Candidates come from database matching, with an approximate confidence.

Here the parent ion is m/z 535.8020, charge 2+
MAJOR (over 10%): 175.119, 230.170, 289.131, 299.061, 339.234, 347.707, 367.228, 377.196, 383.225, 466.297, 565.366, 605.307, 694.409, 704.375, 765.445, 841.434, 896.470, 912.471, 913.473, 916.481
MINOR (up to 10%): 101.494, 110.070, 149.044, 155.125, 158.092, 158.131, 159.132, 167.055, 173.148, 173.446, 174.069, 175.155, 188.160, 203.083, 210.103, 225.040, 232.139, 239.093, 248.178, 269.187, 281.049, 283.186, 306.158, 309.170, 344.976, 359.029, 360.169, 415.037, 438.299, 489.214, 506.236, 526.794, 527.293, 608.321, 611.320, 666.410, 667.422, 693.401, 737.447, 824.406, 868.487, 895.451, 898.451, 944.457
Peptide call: [+229.1629]-HVVEAMR
Probability correct: 99%
Modifications: a TMT 6/10/11-plex tag on the N-terminus
Elemental formula: C43[13C]4H80N13[15N]O12S
Calculated monoisotopic mass: 1069.5905 Da
Precursor mass error: -1.0 ppm
Share of listed intensity explained: 53%
Neutral mass: 1069.589 Da
Order not shown by the fragments: none
Fragment ions: 110.070 Imm-H | 158.092 y1-NH3 | 175.119 y1 | 203.083 int. AM | 230.170 cleaved tag | 289.131 y2-NH3 | 306.158 y2 | 339.234 a1 | 347.707 b4 2+ | 360.169 y3-NH3 | 367.228 b1 | 377.196 y3 | 383.225 b5 2+ | 438.299 a2 | 466.297 b2 | 489.214 y4-NH3 | 506.236 y4 | 526.794 precursor-H2O 2+ | 527.293 precursor-NH3 2+ | 565.366 b3 | 605.307 y5 | 666.410 a4 | 694.409 b4 | 704.375 y6 | 737.447 a5 | 765.445 b5

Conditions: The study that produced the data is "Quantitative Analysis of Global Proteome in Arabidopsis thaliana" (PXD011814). The biological source of the sample is Arabidopsis thaliana. Conditions of this sample: material: seedling. Enzyme used for proteolysis: trypsin. Spectra were acquired by HCD fragmentation; the instrument was Q Exactive.